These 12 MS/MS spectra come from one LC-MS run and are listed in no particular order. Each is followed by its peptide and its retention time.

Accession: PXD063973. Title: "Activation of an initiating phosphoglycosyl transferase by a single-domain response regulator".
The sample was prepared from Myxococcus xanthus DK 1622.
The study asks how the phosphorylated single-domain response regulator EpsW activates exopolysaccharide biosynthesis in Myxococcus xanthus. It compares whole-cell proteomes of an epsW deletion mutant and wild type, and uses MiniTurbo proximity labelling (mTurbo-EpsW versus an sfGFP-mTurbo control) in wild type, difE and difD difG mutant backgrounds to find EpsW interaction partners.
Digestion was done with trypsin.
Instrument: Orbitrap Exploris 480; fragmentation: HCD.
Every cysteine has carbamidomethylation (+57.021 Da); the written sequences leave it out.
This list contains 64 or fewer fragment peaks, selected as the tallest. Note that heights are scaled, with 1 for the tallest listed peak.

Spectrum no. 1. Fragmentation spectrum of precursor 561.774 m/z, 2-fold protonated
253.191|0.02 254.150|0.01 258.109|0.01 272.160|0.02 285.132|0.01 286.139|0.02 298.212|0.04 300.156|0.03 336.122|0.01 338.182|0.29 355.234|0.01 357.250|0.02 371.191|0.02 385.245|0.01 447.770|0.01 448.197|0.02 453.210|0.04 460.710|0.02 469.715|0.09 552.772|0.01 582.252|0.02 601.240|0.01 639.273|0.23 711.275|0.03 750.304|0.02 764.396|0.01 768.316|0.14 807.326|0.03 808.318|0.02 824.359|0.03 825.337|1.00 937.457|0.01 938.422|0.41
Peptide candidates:
1) ALIGEGEDYR - 0.99
Peaks accounted for: b3+ at 298.212, internal IGE at 300.156, y2+ at 338.182, b4+ at 355.234, y3+ at 453.210, y8-H2O++ at 460.710, y8++ at 469.715, prec-H2O++ at 552.772, y4+ at 582.252, y5+ at 639.273, y6-H2O+ at 750.304, y6+ at 768.316, y7-H2O+ at 807.326, y7-NH3+ at 808.318, y7+ at 825.337, y8+ at 938.422
tR = 17.6 min

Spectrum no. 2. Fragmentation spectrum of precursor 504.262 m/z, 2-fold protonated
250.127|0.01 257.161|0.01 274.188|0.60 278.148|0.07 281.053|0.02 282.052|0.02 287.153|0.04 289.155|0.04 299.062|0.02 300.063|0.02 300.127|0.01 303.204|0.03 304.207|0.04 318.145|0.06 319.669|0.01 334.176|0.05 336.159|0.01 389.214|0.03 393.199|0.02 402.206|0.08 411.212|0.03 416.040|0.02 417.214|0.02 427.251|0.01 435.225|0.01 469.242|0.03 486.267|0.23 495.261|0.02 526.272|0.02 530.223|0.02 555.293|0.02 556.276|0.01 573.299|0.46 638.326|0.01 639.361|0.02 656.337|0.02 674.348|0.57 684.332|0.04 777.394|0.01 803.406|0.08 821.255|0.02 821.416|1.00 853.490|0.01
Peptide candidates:
1) SVFTSPDVR - 0.99
Peaks accounted for: y2-NH3+ at 257.161, y2+ at 274.188, y5-H2O++ at 278.148, y5++ at 287.153, internal FTS-H2O at 318.145, b3+ at 334.176, internal FTS at 336.159, y3+ at 389.214, y7-H2O++ at 402.206, y7++ at 411.212, b4-H2O+ at 417.214, b4+ at 435.225, y4-NH3+ at 469.242, y4+ at 486.267, prec-H2O++ at 495.261, y5-H2O+ at 555.293, y5-NH3+ at 556.276, y5+ at 573.299, y6-H2O+ at 656.337, y6+ at 674.348, y7-H2O+ at 803.406, y7+ at 821.416
tR = 18.5 min

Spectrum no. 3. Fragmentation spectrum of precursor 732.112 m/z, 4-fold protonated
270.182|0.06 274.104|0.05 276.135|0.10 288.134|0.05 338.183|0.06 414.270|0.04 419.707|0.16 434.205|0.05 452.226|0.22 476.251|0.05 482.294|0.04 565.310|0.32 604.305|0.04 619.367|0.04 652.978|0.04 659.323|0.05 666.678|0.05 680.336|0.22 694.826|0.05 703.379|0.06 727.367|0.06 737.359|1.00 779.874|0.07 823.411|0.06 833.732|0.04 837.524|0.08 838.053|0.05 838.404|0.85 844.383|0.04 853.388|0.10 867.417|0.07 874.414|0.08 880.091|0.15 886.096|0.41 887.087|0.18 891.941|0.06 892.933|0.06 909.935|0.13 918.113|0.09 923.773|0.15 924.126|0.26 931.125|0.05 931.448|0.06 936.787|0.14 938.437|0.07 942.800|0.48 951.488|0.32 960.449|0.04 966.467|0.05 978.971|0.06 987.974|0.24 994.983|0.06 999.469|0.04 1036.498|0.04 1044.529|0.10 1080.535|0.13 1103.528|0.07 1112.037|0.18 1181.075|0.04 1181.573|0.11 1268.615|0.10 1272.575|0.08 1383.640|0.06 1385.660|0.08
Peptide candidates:
1) VGIGTFQPKDEKNQDSTELTGDINYR - 0.99
Peaks accounted for: b3+ at 270.182, internal TGD at 274.104, internal FQ at 276.135, y2+ at 338.183, y7++ at 419.707, internal GTFQ at 434.205, y3+ at 452.226, y8++ at 476.251, y4+ at 565.310, y5+ at 680.336, b7+ at 703.379, y6+ at 737.359, y7+ at 838.404, y23+++ at 886.096, y25+++ at 942.800, y8+ at 951.488, b18-H2O++ at 978.971, b18++ at 987.974, y9+ at 1080.535, y19-NH3++ at 1103.528, y19++ at 1112.037, b22++ at 1181.075, y10+ at 1181.573, y11+ at 1268.615, y12+ at 1383.640
tR = 22.5 min

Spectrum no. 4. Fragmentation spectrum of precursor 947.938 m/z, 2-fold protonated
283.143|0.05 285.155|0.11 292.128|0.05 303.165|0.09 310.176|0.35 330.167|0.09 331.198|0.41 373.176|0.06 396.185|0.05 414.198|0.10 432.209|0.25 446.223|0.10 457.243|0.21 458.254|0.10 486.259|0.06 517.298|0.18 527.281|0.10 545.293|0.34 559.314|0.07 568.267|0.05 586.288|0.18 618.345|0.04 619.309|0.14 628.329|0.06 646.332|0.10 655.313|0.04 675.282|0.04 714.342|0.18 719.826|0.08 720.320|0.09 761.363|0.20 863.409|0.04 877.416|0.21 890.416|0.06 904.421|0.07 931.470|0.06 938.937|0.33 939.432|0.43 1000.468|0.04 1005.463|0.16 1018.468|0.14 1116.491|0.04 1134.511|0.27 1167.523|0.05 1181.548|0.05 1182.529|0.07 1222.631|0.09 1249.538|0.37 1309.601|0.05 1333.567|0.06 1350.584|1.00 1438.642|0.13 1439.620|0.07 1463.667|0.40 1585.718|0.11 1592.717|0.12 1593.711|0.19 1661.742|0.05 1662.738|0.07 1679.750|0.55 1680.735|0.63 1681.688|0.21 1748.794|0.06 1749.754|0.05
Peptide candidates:
1) SKSEITDEQYQEFYK - 0.99
Peaks accounted for: b3-H2O+ at 285.155, internal QY at 292.128, b3+ at 303.165, y2+ at 310.176, internal SEI at 330.167, b4-H2O+ at 414.198, b4+ at 432.209, y3+ at 457.243, a5+ at 517.298, b5-H2O+ at 527.281, b5+ at 545.293, y4-H2O+ at 568.267, y4+ at 586.288, a6+ at 618.345, b6-H2O+ at 628.329, b6+ at 646.332, y5+ at 714.342, b12++ at 719.826, b7+ at 761.363, y6+ at 877.416, b8+ at 890.416, y14++ at 904.421, prec-H2O++ at 938.937, prec-NH3++ at 939.432, b9-H2O+ at 1000.468, y7+ at 1005.463, b9+ at 1018.468, y8-H2O+ at 1116.491, y8+ at 1134.511, b10+ at 1181.548, y9+ at 1249.538, b11+ at 1309.601, y10-NH3+ at 1333.567, y10+ at 1350.584, b12+ at 1438.642, y11+ at 1463.667, b13+ at 1585.718, y12+ at 1592.717, y12+ isotope at 1593.711, y13-H2O+ at 1661.742, y13-NH3+ at 1662.738, y13+ at 1679.750, b14+ at 1748.794
tR = 19.3 min

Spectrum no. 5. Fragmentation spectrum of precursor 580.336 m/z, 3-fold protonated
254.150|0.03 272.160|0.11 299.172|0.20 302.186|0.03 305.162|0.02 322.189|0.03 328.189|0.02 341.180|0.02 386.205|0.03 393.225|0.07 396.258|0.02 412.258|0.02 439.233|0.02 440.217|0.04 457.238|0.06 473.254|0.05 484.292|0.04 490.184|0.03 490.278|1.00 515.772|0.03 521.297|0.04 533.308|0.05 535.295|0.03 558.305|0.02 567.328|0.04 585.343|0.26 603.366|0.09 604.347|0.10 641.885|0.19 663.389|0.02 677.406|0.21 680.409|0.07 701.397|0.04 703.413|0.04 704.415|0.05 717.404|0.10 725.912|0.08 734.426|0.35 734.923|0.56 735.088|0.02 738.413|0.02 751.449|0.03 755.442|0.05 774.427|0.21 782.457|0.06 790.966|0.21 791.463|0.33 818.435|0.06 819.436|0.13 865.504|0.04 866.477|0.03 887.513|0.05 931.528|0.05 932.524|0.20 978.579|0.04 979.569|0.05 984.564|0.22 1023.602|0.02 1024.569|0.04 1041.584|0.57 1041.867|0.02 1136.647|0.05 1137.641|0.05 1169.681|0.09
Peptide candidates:
1) SALNALKGPLGNLPAFR - 0.99
Peaks accounted for: b3-H2O+ at 254.150, b3+ at 272.160, internal ALN at 299.172, y5++ at 302.186, y2-NH3+ at 305.162, y2+ at 322.189, b4+ at 386.205, y3+ at 393.225, internal LKGP at 396.258, internal LNAL at 412.258, b5-H2O+ at 439.233, b5-NH3+ at 440.217, b5+ at 457.238, y4-NH3+ at 473.254, y4+ at 490.278, y10++ at 521.297, y11++ at 585.343, y5+ at 603.366, y12++ at 641.885, y13++ at 677.406, b7-H2O+ at 680.409, y6+ at 717.404, y14-NH3++ at 725.912, y14++ at 734.426, y14++ isotope at 734.923, b8-NH3+ at 738.413, b8+ at 755.442, y7+ at 774.427, y15-NH3++ at 782.457, y15++ at 790.966, y15++ isotope at 791.463, y8+ at 887.513, y9+ at 984.564, y10-NH3+ at 1024.569, y10+ at 1041.584, b12+ at 1136.647, b12+ isotope at 1137.641, y11+ at 1169.681
Likely interfering peptide: LLLDVASALSR (2+, m/z 579.35): y5+ at 533.308, y6+ at 604.347, y7+ at 703.413, y8+ at 818.435, y9+ at 931.528
tR = 32.6 min

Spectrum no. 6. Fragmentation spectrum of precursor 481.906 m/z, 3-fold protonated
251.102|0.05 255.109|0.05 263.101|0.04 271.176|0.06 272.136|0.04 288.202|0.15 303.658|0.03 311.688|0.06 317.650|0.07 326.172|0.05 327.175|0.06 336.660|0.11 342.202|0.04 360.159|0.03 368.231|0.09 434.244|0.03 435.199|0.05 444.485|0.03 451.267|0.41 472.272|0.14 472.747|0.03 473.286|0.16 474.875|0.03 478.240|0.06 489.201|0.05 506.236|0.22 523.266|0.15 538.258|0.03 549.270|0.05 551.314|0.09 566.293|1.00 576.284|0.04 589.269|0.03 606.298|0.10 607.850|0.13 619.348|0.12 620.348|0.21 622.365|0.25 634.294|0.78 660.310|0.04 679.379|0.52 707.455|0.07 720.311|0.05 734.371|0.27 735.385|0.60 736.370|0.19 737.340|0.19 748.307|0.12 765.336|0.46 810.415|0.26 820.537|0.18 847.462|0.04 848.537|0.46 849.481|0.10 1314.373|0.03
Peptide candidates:
1) DRYAQMLDYLR - 0.99
Peaks accounted for: b2-NH3+ at 255.109, y2-NH3+ at 271.176, b2+ at 272.136, y2+ at 288.202, b5++ at 317.650, internal MLD at 360.159, y3-NH3+ at 434.244, b3+ at 435.199, y3+ at 451.267, a4+ at 478.240, b4+ at 506.236, y4-NH3+ at 549.270, y4+ at 566.293, a5+ at 606.298, b5+ at 634.294, y5+ at 679.379, a6+ at 737.340, b6-NH3+ at 748.307, b6+ at 765.336, y6+ at 810.415
tR = 28.0 min

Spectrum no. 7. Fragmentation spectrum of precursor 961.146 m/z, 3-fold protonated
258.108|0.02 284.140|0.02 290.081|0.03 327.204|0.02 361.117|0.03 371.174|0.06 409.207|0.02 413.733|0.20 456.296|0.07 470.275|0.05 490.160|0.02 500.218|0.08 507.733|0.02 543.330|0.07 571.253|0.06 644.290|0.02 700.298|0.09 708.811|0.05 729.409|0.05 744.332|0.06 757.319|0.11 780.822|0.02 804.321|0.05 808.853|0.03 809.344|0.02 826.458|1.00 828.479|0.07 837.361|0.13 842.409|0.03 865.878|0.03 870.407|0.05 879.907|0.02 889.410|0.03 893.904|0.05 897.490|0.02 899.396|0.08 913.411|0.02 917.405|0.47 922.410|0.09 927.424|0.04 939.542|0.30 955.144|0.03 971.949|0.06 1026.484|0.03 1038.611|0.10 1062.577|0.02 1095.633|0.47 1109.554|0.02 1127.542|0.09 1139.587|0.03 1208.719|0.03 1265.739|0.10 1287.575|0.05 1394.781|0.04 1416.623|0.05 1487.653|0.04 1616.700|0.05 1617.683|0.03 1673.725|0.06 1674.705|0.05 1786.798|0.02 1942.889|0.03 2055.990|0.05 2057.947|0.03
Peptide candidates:
1) EEEREMLPLCEAEGIGVIPWSPLAR - 0.99
Peaks accounted for: internal AEG at 258.108, internal PW at 284.140, internal CE at 290.081, internal GIGV at 327.204, internal CEA at 361.117, internal PLC at 371.174, y7++ at 413.733, y4+ at 456.296, y8++ at 470.275, internal CEAE at 490.160, internal PLCE at 500.218, b8++ at 507.733, y5+ at 543.330, internal PLCEA at 571.253, b10++ at 644.290, b11-NH3++ at 700.298, b11++ at 708.811, y6+ at 729.409, b12++ at 744.332, b6+ at 804.321, b13++ at 808.853, y7+ at 826.458, b14++ at 837.361, a7+ at 889.410, b15++ at 893.904, b7-H2O+ at 899.396, b16-H2O++ at 913.411, b7+ at 917.405, b16++ at 922.410, y8+ at 939.542, prec-H2O+++ at 955.144, b17++ at 971.949, y9+ at 1038.611, y10+ at 1095.633, b9+ at 1127.542, y11+ at 1208.719, y12+ at 1265.739, b10+ at 1287.575, y13+ at 1394.781, b11+ at 1416.623, b12+ at 1487.653, b13+ at 1616.700, b14+ at 1673.725, b15+ at 1786.798, b17+ at 1942.889, b18+ at 2055.990
tR = 38.7 min

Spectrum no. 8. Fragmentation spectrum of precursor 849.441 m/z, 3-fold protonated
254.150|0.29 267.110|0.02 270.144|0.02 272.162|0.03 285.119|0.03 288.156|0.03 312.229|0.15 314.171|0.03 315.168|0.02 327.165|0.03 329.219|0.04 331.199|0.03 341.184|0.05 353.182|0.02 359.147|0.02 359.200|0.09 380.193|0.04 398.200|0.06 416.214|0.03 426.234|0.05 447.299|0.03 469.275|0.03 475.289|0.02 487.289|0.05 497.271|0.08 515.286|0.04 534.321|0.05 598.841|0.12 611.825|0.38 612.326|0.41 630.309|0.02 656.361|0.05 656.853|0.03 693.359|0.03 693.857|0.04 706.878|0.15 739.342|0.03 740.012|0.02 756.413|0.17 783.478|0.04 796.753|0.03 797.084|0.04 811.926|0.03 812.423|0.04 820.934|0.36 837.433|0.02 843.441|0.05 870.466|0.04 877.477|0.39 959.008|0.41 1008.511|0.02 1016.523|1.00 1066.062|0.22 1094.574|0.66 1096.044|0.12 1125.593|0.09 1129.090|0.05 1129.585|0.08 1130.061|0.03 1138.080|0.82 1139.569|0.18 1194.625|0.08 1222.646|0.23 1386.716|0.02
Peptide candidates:
1) ASLSGVDYLEVTDEQRPLIVGER - 0.99
Peaks accounted for: b3-H2O+ at 254.150, internal SLS-H2O at 270.144, b3+ at 272.162, internal SLS at 288.156, b4-H2O+ at 341.184, b5-H2O+ at 398.200, b5+ at 416.214, a6+ at 487.289, b6-H2O+ at 497.271, b6+ at 515.286, y9++ at 534.321, y10++ at 598.841, b7+ at 630.309, y11++ at 656.361, y12++ at 706.878, y13++ at 756.413, y7+ at 783.478, y21+++ at 796.753, y21+++ isotope at 797.084, y14-H2O++ at 811.926, y14-NH3++ at 812.423, y14++ at 820.934, prec-H2O+++ at 843.441, y15++ at 877.477, y16++ at 959.008, y17++ at 1016.523, y18++ at 1066.062, y19++ at 1094.574, y20-H2O++ at 1129.090, y20-NH3++ at 1129.585, y20++ at 1138.080, y21++ at 1194.625
tR = 29.7 min

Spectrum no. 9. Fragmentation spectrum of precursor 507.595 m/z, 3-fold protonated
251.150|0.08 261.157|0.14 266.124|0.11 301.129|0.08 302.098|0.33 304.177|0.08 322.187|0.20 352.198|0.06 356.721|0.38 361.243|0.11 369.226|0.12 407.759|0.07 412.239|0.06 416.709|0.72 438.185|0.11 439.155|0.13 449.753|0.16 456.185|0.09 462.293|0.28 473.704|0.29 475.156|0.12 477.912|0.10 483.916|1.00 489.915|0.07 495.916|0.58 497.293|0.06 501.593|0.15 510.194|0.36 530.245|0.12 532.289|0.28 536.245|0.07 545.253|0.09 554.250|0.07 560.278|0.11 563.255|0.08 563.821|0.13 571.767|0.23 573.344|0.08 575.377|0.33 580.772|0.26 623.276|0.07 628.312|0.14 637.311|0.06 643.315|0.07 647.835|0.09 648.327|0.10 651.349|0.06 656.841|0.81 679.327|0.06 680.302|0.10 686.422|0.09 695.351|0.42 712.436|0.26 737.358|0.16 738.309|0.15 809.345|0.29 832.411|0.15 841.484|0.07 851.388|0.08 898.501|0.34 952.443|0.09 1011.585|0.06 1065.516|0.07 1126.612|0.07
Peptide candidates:
1) AHGEDLGEHLTLTK - 0.99
Peaks accounted for: internal HL at 251.150, b3+ at 266.124, internal GED at 302.098, internal HLT at 352.198, y6++ at 356.721, y3+ at 361.243, y7-H2O++ at 412.239, internal HGED at 439.155, y8++ at 449.753, y4+ at 462.293, b9++ at 473.704, y13+++ at 483.916, y9-H2O++ at 497.293, prec-H2O+++ at 501.593, b5+ at 510.194, b10++ at 530.245, b11-H2O++ at 571.767, y5+ at 575.377, b11++ at 580.772, b6+ at 623.276, b12-H2O++ at 628.312, b12++ at 637.311, y12-H2O++ at 647.835, y12-NH3++ at 648.327, y12++ at 656.841, b7+ at 680.302, y6+ at 712.436, b8+ at 809.345, y7+ at 841.484, y8+ at 898.501, y9+ at 1011.585, y10+ at 1126.612
tR = 16.5 min

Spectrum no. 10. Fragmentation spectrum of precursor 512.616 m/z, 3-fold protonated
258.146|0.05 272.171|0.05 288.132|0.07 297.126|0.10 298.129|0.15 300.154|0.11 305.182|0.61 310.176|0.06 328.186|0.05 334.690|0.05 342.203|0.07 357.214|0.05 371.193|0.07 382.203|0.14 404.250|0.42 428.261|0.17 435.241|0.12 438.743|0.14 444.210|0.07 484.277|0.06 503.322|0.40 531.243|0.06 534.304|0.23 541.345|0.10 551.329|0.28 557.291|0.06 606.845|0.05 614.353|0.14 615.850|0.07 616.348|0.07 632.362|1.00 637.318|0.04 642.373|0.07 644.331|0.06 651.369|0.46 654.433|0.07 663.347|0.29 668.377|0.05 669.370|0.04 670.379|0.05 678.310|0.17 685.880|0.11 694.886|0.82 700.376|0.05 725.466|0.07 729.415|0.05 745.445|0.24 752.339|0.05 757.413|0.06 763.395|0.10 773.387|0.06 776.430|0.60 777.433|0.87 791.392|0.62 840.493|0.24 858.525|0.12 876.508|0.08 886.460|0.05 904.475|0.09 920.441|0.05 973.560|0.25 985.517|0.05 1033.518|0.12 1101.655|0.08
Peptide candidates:
1) FSAEKDLIEVVASK - 0.99
Peaks accounted for: internal EK at 258.146, b3-H2O+ at 288.132, y3+ at 305.182, internal EVV-H2O at 310.176, internal EVV at 328.186, internal DLI at 342.203, internal KDL at 357.214, y4+ at 404.250, internal AEKD at 444.210, y5+ at 503.322, y10++ at 551.329, y11-H2O++ at 606.845, y6-H2O+ at 614.353, y11++ at 615.850, y11++ isotope at 616.348, y6+ at 632.362, y12++ at 651.369, b6+ at 678.310, y13-H2O++ at 685.880, y13++ at 694.886, y7+ at 745.445, a7+ at 763.395, b7-H2O+ at 773.387, b7+ at 791.392, y8+ at 858.525, b8-H2O+ at 886.460, b8+ at 904.475, y9+ at 973.560, b9+ at 1033.518, y10+ at 1101.655
tR = 27.6 min

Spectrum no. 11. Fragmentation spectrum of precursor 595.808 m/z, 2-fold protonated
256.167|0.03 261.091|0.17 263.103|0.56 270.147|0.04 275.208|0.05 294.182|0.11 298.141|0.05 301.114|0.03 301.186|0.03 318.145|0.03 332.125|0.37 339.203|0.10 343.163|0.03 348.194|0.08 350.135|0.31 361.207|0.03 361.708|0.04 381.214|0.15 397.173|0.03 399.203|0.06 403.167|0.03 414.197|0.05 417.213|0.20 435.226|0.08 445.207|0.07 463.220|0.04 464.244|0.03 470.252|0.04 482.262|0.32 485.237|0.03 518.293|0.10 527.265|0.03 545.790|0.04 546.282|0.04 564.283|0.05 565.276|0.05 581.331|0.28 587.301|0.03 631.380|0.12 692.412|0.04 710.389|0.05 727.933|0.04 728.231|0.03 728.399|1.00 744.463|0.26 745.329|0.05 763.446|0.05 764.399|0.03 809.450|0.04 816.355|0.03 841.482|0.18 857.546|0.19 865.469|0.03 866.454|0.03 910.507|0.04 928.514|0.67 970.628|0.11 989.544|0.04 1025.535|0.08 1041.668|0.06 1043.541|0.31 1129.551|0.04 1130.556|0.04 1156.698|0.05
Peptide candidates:
1) FDSIFVTSFK - 0.99
Peaks accounted for: b2+ at 263.103, y2+ at 294.182, b3-H2O+ at 332.125, internal SIF at 348.194, b3+ at 350.135, y3+ at 381.214, a4+ at 435.226, b4-H2O+ at 445.207, b4+ at 463.220, y4+ at 482.262, y5+ at 581.331, prec-NH3++ at 587.301, y6-H2O+ at 710.389, y6+ at 728.399, y7+ at 841.482, y8-H2O+ at 910.507, y8+ at 928.514, y9-H2O+ at 1025.535, y9+ at 1043.541
Likely interfering peptide: MEAALNDALILINEKK (3+, m/z 596.00): b2+ at 261.091, y2+ at 275.208, b4+ at 403.167, y4+ at 518.293, y5+ at 631.380, y6+ at 744.463, b8+ at 816.355, y7+ at 857.546, y8+ at 970.628, y9+ at 1041.668, y10+ at 1156.698
tR = 31.9 min

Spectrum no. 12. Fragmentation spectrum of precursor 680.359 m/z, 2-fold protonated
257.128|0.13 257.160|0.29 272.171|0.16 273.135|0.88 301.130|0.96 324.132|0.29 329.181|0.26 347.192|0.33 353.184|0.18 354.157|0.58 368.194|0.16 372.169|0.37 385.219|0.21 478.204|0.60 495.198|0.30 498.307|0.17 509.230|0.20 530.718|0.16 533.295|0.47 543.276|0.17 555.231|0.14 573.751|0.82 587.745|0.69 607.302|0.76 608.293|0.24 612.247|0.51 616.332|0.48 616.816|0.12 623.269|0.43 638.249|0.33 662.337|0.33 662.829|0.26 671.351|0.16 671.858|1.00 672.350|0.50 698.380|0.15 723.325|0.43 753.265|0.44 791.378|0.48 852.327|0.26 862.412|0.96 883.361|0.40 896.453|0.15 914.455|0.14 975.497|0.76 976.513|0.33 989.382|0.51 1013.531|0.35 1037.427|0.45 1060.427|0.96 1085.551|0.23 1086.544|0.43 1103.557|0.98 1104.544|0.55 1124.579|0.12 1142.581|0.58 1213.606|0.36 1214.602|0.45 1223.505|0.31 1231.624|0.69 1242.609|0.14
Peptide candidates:
1) KQQLAEESVEAK - 0.99
Peaks accounted for: b2+ at 257.160, y3-H2O+ at 329.181, y3+ at 347.192, b3-NH3+ at 368.194, b3+ at 385.219, b4+ at 498.307, y5+ at 533.295, y10-H2O++ at 543.276, b11++ at 607.302, y6+ at 662.337, prec-H2O++ at 671.351, b6+ at 698.380, y7+ at 791.378, y8+ at 862.412, b8-H2O+ at 896.453, b8+ at 914.455, y9+ at 975.497, b9+ at 1013.531, y10-H2O+ at 1085.551, y10-NH3+ at 1086.544, y10+ at 1103.557, b10+ at 1142.581, b11+ at 1213.606, y11-NH3+ at 1214.602, y11+ at 1231.624
tR = 10.2 min